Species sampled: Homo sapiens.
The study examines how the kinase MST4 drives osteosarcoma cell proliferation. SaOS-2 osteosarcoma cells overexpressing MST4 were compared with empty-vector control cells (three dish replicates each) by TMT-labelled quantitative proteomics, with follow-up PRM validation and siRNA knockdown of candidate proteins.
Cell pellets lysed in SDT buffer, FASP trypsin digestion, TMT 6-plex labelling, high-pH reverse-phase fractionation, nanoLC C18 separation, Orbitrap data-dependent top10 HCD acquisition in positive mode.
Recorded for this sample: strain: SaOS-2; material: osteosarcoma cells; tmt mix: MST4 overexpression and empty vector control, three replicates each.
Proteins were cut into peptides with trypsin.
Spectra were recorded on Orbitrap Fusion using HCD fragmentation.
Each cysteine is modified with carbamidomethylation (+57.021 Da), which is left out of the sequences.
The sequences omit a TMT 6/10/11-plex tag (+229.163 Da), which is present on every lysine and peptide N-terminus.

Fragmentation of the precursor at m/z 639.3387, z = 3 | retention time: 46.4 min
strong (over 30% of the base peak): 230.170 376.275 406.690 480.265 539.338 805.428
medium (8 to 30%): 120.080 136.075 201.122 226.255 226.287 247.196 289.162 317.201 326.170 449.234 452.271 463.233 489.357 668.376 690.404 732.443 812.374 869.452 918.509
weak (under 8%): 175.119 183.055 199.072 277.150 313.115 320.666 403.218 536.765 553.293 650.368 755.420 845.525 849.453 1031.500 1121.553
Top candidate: SYPLDLEGGSEYK (confidence 99%)
Chemical formula: C81[13C]8H136N16[15N]2O28 | Calculated mass: 1914.9981 Da | Error: -2.0 ppm | Explained intensity: 63% | Cleavages seen: 10 of 12 | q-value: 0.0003 | Protein match: tRNA (cytidine(32)/guanosine(34)-2'-O)-methyltransferase (FTSJ1, Q9UET6) | Residues: 249-261 | Observed mass: 1914.994 Da | Residues whose order the peaks leave open: P3-L4
Peak identities: b5 at 805.428 | y1 at 376.275 | b2 at 480.265 | y2 at 539.338 | intact tag at 230.170 | y6 at 869.452 | int(PLD) at 326.170 | y3 at 668.376 | b6 at 918.509 | a2 at 452.271 | b1 at 317.201 | Imm-Y at 136.075 | b4 at 690.404 | y3-H2O at 650.368 | y4 at 755.420